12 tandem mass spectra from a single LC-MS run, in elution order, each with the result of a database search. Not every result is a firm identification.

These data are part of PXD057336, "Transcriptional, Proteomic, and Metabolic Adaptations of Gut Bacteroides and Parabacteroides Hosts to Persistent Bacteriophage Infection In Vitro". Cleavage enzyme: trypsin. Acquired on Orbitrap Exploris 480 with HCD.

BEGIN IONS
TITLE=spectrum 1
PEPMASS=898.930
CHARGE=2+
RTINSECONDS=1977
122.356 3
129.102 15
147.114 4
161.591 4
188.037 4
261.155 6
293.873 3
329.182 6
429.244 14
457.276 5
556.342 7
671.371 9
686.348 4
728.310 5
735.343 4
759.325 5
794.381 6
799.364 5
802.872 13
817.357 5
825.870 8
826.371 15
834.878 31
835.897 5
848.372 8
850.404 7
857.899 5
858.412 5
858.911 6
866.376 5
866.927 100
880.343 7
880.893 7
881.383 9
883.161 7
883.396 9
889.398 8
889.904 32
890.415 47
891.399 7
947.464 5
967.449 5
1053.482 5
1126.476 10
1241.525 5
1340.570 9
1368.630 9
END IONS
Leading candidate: KAEKVDM[Oxidation]EAAGEAPANK with a sodium ion in place of a proton (+21.982 Da); the site is not settled (90%)
Protein match: Small ribosomal subunit protein uS2 (rpsB, A0AB37MFR7)
Annotation:
m/z 866.927: prec-CH4SO++
m/z 890.415: prec-NH3++
m/z 889.904: prec-H2O++
m/z 834.878: y16++
m/z 129.102: y1-H2O+
m/z 826.371: y16-NH3++
m/z 429.244: y4+
m/z 1126.476: y11+
m/z 671.371: b6+
m/z 1368.630: b13+
m/z 1340.570: y13+
m/z 825.870: b16++
m/z 556.342: b5+
m/z 850.404: y9+
m/z 261.155: y2+
m/z 329.182: b3+
m/z 947.464: b8+
m/z 457.276: b4+
m/z 1241.525: y12+
m/z 799.364: y15++
m/z 817.357: b16-NH3++
m/z 147.114: y1+

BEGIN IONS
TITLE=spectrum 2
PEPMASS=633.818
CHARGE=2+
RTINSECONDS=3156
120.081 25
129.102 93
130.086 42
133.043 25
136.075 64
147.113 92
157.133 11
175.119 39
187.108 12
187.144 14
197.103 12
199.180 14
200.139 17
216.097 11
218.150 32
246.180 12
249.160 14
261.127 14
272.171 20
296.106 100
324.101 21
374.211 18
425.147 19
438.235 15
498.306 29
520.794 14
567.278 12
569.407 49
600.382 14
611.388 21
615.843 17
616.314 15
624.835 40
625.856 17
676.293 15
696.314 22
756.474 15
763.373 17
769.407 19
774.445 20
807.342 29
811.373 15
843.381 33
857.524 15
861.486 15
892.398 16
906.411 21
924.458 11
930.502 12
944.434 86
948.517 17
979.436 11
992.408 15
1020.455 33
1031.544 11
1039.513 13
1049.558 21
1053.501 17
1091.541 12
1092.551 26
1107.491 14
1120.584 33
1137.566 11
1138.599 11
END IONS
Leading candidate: REDFGAMVNVK at M+1 (90%)
Chemical formula: C54H88N16O17S; Intensity explained: 22%; Backbone bonds with an ion: 4 of 10; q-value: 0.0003; Protein match: Asparagine--tRNA ligase (asnS, A0A412XYM1)
Annotation:
m/z 129.102: y1-H2O+
m/z 147.113: y1+
m/z 130.086: y1-NH3+
m/z 1020.455: b9+
m/z 807.342: b7+
m/z 120.081: immonium F
m/z 906.411: b8+
m/z 246.180: y2+
Likely also present: GRELC[Carbamidomethyl]FESLR, 2+, precursor 633.82. Ions: y1+ 175.119, y6+ 811.373, b7+ 892.398, y7+ 924.458, y8+ 1053.501

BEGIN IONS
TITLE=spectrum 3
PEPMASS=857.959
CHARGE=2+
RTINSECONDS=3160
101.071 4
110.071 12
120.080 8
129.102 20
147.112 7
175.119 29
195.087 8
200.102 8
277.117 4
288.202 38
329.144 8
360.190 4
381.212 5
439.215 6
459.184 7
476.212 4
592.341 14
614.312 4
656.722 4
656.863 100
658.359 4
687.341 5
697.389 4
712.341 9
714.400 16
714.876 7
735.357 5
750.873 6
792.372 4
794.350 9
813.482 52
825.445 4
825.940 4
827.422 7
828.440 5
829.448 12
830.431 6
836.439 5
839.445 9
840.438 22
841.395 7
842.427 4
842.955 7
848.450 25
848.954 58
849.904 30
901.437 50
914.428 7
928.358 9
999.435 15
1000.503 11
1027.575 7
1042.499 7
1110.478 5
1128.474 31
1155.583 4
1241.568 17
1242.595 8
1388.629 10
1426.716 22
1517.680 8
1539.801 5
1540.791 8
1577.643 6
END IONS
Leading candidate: ASKDERVDVPLSELR at M+1 (99%)
Chemical formula: C72H124N22O26; Intensity explained: 50%; Backbone bonds with an ion: 7 of 14; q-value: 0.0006
Annotation:
m/z 656.863: y11++
m/z 848.954: prec-NH3++
m/z 813.482: y7+
m/z 901.437: b8+
m/z 288.202: y2+
m/z 175.119: y1+
m/z 848.450: prec-H2O++
m/z 1426.716: b13+
m/z 592.341: y10++
m/z 1000.503: b9+
m/z 1540.791: b14+ iso1
m/z 1027.575: y9+
m/z 687.341: b6+
m/z 1539.801: b14+
m/z 697.389: y6-NH3+

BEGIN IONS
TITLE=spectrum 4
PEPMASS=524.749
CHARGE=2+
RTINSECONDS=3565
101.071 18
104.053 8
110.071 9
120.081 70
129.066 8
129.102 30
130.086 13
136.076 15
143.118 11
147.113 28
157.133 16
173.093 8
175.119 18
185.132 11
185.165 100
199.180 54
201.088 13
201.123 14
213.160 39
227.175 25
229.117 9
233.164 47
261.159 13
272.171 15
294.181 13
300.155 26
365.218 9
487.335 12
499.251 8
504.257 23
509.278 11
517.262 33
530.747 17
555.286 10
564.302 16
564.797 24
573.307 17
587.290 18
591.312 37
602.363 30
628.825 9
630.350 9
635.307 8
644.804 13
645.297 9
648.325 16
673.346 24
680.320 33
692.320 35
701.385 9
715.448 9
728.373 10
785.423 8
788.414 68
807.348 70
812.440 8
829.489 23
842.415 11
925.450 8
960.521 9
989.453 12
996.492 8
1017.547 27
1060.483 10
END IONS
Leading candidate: AGLN[Deamidated]GMTMPR (99%)
Chemical formula: C42H73N13O14S2; Intensity explained: 15%; Backbone bonds with an ion: 6 of 9; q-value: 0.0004
Annotation:
m/z 807.348: y7+
m/z 692.320: y6+
m/z 504.257: y4+
m/z 175.119: y1+
m/z 101.071: a2+
m/z 272.171: y2+
m/z 104.053: immonium M
m/z 129.066: b2+

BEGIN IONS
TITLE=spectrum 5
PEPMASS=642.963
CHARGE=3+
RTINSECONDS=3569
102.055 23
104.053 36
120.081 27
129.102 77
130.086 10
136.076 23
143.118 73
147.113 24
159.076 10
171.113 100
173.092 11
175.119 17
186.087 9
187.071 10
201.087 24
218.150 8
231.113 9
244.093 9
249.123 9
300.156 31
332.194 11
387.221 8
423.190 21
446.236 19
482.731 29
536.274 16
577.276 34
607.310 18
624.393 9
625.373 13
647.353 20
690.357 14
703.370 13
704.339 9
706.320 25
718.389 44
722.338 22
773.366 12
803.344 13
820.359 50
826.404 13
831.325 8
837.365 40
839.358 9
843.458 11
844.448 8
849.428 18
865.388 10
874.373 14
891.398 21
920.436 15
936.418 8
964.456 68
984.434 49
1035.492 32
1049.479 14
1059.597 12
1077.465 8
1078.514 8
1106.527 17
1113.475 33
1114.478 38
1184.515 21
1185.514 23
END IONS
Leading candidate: VYRIDAMDAANEMNNAK at M+1 (99%)
Chemical formula: C79H128N24O28S2; Intensity explained: 45%; Backbone bonds with an ion: 12 of 16; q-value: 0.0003
Annotation:
m/z 129.102: y1-H2O+
m/z 964.456: b8+
m/z 820.359: y7+
m/z 718.389: b6+
m/z 104.053: immonium M
m/z 577.276: y5+
m/z 1035.492: b9+
m/z 300.156: IDA internal
m/z 482.731: b8++
m/z 706.320: y6+
m/z 147.113: y1+
m/z 136.076: immonium Y
m/z 102.055: immonium E
m/z 891.398: y8+
m/z 647.353: b5+
m/z 446.236: y4+
m/z 849.428: b7+
m/z 1106.527: b10+
m/z 874.373: y8-NH3+
m/z 332.194: y3+
m/z 130.086: y1-NH3+
m/z 218.150: y2+
m/z 1077.465: y10+

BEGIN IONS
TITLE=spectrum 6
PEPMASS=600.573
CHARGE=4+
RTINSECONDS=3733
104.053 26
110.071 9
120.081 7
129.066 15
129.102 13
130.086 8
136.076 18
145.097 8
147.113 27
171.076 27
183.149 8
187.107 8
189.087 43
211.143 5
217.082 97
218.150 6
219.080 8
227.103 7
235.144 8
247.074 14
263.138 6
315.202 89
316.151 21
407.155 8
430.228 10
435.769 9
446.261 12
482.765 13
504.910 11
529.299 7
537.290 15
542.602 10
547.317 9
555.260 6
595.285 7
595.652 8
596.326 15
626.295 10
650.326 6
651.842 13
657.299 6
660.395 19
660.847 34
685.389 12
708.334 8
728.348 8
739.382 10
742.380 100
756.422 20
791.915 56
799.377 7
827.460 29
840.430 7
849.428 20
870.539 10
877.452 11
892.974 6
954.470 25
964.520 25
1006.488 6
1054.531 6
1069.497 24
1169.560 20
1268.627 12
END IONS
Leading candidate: LPEGMKENQKFPEPIITPTTK at M+1 (85%)
Chemical formula: C108H176N26O33S; Intensity explained: 15%; Backbone bonds with an ion: 7 of 20; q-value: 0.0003; Protein match: Phosphoribosylaminoimidazole-succinocarboxamide synthase (purC, A0A139LFQ4)
Annotation:
m/z 147.113: y1+
m/z 104.053: immonium M
m/z 660.395: y6+
m/z 129.102: y1-H2O+
m/z 446.261: y4+
m/z 542.602: b14+++
m/z 870.539: y8+
m/z 435.769: y8++
m/z 547.317: y5+
m/z 130.086: y1-NH3+
m/z 183.149: a2+
m/z 120.081: immonium F
m/z 529.299: y5-H2O+
m/z 211.143: b2+

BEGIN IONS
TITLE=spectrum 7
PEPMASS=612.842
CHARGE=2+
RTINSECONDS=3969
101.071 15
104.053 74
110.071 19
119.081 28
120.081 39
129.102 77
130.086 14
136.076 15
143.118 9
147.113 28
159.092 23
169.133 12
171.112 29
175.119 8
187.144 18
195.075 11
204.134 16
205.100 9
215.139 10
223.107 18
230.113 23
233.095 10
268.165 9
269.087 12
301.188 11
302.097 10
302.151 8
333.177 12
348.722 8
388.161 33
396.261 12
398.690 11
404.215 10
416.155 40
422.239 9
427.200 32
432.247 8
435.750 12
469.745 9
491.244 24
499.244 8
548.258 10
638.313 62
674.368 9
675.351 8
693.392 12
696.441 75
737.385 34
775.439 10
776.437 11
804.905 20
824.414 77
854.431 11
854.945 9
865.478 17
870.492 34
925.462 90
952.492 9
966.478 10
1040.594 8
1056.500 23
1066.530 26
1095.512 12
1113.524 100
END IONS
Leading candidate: N[Ammonia-loss]NGFIPGIKPGK (30%); alternatively NN[Ammonia-loss]GFIPGIKPGK (30%)
Same sequence; the site is what is uncertain.
Annotation (best match):
m/z 129.102: y1-H2O+
m/z 696.441: y7+
m/z 416.155: b4+
m/z 120.081: immonium F
m/z 388.161: a4+
m/z 147.113: y1+
m/z 204.134: y2+
m/z 130.086: y1-NH3+
m/z 269.087: b3+
m/z 301.188: y3+
m/z 348.722: y7++

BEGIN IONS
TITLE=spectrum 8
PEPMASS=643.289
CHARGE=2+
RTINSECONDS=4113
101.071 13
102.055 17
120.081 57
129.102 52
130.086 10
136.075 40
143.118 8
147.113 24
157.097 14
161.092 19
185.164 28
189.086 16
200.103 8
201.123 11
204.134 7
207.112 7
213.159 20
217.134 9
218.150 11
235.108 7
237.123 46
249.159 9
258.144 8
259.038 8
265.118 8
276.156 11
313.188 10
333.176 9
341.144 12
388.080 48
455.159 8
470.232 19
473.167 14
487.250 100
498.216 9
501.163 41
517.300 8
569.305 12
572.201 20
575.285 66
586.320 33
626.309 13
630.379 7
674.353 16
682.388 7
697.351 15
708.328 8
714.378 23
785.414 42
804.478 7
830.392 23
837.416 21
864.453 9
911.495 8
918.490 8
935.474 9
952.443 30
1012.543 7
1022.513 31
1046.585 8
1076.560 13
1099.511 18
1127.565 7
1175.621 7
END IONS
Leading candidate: C[Pyro-carbamidomethyl]DELAQVPNEK (75%)
Annotation:
m/z 487.250: y4+
m/z 129.102: y1-H2O+
m/z 388.080: b3+
m/z 785.414: y7+
m/z 501.163: b4+
m/z 586.320: y5+
m/z 147.113: y1+
m/z 714.378: y6+
m/z 572.201: b5+
m/z 102.055: immonium E
m/z 697.351: y6-NH3+
m/z 473.167: a4+
m/z 101.071: immonium Q
m/z 341.144: PNE internal
m/z 276.156: y2+
m/z 130.086: y1-NH3+
m/z 313.188: LAQ internal
m/z 259.038: b2+
m/z 258.144: y2-H2O+

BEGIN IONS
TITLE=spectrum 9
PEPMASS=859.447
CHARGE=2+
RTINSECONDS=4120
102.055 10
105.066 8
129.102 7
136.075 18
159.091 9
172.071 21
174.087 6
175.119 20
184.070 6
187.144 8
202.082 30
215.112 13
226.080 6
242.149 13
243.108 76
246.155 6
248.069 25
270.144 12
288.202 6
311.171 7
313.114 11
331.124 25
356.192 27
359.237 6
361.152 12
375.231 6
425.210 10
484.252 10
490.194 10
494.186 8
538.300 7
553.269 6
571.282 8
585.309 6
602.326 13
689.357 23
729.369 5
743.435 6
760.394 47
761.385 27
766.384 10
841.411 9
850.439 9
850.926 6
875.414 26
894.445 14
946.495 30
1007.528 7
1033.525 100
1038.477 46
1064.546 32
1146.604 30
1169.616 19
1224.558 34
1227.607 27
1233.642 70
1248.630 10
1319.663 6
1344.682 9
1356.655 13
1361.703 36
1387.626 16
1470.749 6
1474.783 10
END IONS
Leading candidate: NGALQSISSVASGGEIAR at M+1 (99%)
Chemical formula: C70H121N23O27; Intensity explained: 58%; Backbone bonds with an ion: 13 of 17; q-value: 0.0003; Protein match: DNA repair protein RecN (recN, A0A6N2W079)
Annotation:
m/z 1033.525: y11+
m/z 243.108: b3+
m/z 1233.642: y13+
m/z 760.394: y8+
m/z 1361.703: y14+
m/z 202.082: SGG internal
m/z 1146.604: y12+
m/z 946.495: y10+
m/z 356.192: b4+
m/z 331.124: SGGE internal
m/z 689.357: y7+
m/z 172.071: b2+
m/z 175.119: y1+
m/z 215.112: a3+
m/z 242.149: LQ internal
m/z 602.326: y6+
m/z 1474.783: y15+
m/z 484.252: b5+
m/z 102.055: immonium E
m/z 841.411: b9-NH3+
m/z 850.439: prec-NH3++
m/z 1344.682: y14-NH3+
m/z 571.282: b6+
m/z 553.269: b6-H2O+
m/z 359.237: y3+
m/z 184.070: SGG-H2O internal
m/z 246.155: y2+
m/z 226.080: b3-NH3+

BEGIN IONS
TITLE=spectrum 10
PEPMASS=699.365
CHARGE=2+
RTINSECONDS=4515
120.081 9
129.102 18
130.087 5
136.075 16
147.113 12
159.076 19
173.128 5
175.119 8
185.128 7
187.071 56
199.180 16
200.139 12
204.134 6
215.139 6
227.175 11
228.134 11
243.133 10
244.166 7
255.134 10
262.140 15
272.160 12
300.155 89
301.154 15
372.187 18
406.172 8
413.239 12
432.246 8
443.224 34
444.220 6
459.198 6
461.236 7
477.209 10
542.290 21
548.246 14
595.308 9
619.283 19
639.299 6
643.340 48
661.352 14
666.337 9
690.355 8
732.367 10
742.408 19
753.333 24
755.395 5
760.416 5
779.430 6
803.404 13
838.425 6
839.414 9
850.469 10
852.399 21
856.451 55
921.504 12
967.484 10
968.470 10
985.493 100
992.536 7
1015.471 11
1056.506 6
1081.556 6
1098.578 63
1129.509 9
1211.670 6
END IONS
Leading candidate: unknown

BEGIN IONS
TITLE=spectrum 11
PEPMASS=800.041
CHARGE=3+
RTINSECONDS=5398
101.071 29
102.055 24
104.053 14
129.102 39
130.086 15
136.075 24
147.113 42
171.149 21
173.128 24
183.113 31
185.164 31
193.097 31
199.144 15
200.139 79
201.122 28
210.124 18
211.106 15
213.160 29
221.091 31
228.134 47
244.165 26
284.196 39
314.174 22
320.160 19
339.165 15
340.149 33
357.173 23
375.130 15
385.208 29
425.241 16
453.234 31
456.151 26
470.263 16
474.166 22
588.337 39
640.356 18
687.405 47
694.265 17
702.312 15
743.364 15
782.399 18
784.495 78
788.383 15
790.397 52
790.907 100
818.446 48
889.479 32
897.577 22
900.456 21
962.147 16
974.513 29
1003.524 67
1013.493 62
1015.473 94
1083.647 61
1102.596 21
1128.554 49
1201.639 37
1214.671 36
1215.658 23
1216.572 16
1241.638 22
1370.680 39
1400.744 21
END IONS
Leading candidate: GYVC[Carbamidomethyl]DVTNEEQVNAMVAQIEK at M+1 (85%)
Chemical formula: C100H161N27O37S2; Intensity explained: 26%; Backbone bonds with an ion: 9 of 20; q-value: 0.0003
Annotation:
m/z 1003.524: y9+
m/z 818.446: y7+
m/z 687.405: y6+
m/z 147.113: y1+
m/z 588.337: y5+
m/z 129.102: y1-H2O+
m/z 889.479: y8+
m/z 221.091: b2+
m/z 193.097: a2+
m/z 101.071: immonium Q
m/z 136.075: immonium Y
m/z 102.055: immonium E
m/z 1102.596: y10+
m/z 320.160: b3+
m/z 130.086: y1-NH3+
m/z 375.130: VC[Carbamidomethyl]D internal
m/z 104.053: immonium M

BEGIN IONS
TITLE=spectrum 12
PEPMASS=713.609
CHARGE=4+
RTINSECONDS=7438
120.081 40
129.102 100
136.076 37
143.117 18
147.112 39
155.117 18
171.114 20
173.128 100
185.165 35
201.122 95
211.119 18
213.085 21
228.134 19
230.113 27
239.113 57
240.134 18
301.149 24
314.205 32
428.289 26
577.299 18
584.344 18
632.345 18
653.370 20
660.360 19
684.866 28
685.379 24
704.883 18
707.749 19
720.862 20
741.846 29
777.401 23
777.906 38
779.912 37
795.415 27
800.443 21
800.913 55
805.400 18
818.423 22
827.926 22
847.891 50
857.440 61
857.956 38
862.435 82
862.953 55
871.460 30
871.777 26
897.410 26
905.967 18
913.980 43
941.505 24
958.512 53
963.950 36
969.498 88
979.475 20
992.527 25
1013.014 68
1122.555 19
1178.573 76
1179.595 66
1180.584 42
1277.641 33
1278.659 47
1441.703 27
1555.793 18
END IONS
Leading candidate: THLC[Carbamidomethyl]EAAEKLAEEPDVVSAFHQLQK at M+1 (90%)
Chemical formula: C124H196N34O41S; Intensity explained: 22%; Backbone bonds with an ion: 9 of 24; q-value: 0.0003
Annotation:
m/z 129.102: y1-H2O+
m/z 239.113: b2+
m/z 958.512: y8+
m/z 847.891: b15++
m/z 120.081: immonium F
m/z 147.112: y1+
m/z 741.846: b13++
m/z 684.866: y12++
m/z 897.410: b16++
m/z 800.443: y6+
m/z 653.370: y5+
m/z 905.967: y16++
m/z 805.400: y14-NH3++
m/z 211.119: a2+